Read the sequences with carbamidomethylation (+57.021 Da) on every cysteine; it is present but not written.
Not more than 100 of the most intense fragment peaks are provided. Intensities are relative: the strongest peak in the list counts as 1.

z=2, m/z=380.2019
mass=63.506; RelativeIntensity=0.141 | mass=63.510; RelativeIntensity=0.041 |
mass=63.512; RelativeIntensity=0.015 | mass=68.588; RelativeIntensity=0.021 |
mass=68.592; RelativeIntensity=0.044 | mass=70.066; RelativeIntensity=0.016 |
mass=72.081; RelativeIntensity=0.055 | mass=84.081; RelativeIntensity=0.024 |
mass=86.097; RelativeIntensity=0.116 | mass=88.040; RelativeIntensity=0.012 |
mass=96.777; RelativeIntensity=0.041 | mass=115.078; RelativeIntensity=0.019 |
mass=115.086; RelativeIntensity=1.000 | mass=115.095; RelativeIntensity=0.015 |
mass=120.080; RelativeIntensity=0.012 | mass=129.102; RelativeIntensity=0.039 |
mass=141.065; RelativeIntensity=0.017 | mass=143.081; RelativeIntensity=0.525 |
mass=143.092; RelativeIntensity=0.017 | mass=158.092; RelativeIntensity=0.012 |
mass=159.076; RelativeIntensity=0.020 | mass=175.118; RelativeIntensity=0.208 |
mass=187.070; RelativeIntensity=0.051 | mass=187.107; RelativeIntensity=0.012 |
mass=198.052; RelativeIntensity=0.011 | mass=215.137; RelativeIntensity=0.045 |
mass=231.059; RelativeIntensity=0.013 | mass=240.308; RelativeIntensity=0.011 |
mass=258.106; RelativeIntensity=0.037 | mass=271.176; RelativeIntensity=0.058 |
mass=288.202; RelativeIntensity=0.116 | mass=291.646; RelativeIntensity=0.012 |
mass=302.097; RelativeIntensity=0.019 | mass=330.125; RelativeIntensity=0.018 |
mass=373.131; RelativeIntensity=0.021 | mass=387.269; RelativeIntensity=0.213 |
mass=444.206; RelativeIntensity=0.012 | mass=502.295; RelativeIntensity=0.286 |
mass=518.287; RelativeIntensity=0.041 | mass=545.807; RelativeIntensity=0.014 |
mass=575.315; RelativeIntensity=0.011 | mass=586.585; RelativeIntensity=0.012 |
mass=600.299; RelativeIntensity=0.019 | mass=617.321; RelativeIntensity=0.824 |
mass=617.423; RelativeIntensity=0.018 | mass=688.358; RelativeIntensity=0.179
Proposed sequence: AADDVLR
P(correct): 0.99
Modifications: none | Elemental formula: C31H54N10O12 | Precursor mass error: -4.0 ppm | Share of listed intensity explained: 85% | Bond coverage: 6 of 6 | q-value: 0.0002
Peak assignments: 115.086: a(2), 617.321: y(5), 143.081: b(2), 502.295: y(4), 387.269: y(3), 175.118: y(1), 688.358: y(6), 288.202: y(2), 86.097: L/I immonium, 271.176: y(2)-NH3, 72.081: V immonium, 187.070: int. AD, 258.106: b(3), 373.131: b(4), 159.076: int. AD-CO, 302.097: int. ADD, 600.299: y(5)-NH3, 330.125: int. DDV, 231.059: int. DD, 158.092: y(1)-NH3, 88.040: D immonium

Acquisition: Digestion: trypsin. Note that the data were acquired on Q Exactive with HCD fragmentation.